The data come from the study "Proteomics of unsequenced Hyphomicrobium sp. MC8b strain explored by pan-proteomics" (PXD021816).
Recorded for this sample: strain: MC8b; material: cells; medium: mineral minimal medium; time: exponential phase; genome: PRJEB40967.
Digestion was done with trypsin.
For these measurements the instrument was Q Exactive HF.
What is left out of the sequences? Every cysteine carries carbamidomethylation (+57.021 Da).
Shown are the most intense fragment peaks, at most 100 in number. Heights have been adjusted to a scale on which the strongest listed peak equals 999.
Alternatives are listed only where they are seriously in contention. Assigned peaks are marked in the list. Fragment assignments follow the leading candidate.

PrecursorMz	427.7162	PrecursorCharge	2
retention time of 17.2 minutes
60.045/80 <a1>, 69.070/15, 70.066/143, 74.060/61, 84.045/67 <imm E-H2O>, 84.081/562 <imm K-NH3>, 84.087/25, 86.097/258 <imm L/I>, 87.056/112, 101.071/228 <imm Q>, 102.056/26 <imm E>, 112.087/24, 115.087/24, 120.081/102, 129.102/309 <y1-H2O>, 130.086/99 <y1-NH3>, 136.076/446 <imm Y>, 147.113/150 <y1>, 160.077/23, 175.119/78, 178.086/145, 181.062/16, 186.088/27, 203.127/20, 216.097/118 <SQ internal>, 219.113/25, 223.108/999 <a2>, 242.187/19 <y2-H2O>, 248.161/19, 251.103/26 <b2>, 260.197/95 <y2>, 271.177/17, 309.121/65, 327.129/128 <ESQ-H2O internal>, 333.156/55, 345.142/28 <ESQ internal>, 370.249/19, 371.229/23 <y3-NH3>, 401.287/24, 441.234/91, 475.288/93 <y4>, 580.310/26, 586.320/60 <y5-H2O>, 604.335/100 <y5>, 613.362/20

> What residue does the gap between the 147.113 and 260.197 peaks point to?
The difference is 113.084, which corresponds to leucine or isoleucine (L/I), residue mass 113.084.

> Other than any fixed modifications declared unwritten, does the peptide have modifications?
The answer is no.

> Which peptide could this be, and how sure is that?
SYESQLK, 90%